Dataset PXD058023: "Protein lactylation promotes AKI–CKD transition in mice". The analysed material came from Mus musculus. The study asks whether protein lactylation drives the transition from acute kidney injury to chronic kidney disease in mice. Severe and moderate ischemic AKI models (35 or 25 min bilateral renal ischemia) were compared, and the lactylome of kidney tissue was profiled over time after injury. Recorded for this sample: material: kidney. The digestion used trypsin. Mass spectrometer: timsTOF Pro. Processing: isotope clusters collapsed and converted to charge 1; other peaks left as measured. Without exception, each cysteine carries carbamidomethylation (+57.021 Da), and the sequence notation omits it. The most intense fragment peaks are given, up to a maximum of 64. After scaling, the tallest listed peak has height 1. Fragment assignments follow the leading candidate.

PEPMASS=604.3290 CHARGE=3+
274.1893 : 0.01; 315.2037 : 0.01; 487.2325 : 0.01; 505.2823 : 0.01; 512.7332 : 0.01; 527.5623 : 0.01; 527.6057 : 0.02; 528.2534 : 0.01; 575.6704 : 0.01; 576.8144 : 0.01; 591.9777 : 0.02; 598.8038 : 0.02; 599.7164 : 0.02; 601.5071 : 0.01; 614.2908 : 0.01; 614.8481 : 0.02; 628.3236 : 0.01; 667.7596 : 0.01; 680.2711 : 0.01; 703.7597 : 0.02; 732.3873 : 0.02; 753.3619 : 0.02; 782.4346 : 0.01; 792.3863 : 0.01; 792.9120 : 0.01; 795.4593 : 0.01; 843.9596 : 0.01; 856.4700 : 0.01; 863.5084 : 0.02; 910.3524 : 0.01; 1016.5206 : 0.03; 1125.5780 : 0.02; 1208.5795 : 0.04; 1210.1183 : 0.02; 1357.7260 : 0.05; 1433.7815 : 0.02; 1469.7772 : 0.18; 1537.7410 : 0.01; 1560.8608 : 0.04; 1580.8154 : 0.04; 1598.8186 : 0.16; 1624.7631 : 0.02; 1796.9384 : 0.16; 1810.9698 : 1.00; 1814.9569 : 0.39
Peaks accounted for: 1810.9698 (precursor), 1469.7772 (y11), 1598.8186 (y12), 1580.8154 (y12-H2O), 1016.5206 (y7), 732.3873 (y5), 795.4593 (b7), 274.1893 (y2), 856.4700 (y13^2+)
Match: VIEPLKDFHK[hydroxyisobutyryl]DEVR
ID confidence: very low
Neutral mass: 1809.965 Da